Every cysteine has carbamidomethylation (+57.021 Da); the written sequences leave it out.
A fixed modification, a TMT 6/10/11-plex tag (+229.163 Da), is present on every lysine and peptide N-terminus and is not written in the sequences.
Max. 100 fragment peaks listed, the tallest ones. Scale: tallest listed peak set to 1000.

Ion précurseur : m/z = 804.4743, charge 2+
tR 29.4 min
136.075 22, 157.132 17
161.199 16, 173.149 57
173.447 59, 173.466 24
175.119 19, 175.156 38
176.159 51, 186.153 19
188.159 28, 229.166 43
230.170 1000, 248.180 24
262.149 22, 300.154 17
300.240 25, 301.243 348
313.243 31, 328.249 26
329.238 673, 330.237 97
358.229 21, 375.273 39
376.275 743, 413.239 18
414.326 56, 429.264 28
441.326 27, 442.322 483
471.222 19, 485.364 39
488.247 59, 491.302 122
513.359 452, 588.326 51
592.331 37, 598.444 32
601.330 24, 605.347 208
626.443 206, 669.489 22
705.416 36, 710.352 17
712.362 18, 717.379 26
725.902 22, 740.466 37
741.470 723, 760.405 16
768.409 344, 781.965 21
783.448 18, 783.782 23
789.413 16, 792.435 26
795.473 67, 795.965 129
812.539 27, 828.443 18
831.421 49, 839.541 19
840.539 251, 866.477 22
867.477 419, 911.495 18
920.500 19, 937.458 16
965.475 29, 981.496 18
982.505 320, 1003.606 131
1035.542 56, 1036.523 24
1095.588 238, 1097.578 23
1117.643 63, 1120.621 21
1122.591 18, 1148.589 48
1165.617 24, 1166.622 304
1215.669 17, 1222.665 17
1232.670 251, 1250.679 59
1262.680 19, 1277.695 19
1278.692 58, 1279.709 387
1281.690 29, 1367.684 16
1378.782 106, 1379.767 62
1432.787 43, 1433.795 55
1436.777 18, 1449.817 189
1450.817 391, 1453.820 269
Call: VLALDVYNDK - 0.99
Mods: only the fixed ones | Chemical formula: C68[13C]8H124N14[15N]2O21 | Calculated mass: 1606.9336 Da | Precursor error: +0.3 ppm | Residues the ladder does not order: none
Annotated peaks: imm. Y = 136.075 | cleaved tag = 230.170 | internal ALD = 300.154 | a1 = 301.243 | b1 = 329.238 | y1 = 376.275 | internal LALD = 413.239 | a2 = 414.326 | b2 = 442.322 | a3 = 485.364 | y2 = 491.302 | b3 = 513.359 | a4 = 598.444 | y3 = 605.347 | b4 = 626.443 | b5 = 741.470 | y4 = 768.409 | p-18^2+ = 795.473 | p-17^2+ = 795.965 | a6 = 812.539 | b6 = 840.539 | y5 = 867.477 | y6-17 = 965.475 | y6 = 982.505 | b7 = 1003.606 | y7 = 1095.588 | b8 = 1117.643 | y8 = 1166.622 | b9 = 1232.670 | y9-17 = 1262.680 | y9 = 1279.709

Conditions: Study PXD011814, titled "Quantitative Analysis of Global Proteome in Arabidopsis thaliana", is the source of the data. The sample was sourced from Arabidopsis thaliana. Liquid nitrogen grinding, urea lysis, TCA precipitation, trypsin digestion, TMT 6-plex labelling, high pH RP-HPLC into 18 fractions, nanoLC-MS/MS on Q Exactive with EASY-nLC 1000. The sample: material: seedling. The protein sample was treated with trypsin for digestion. Run on Q Exactive, fragmented with HCD.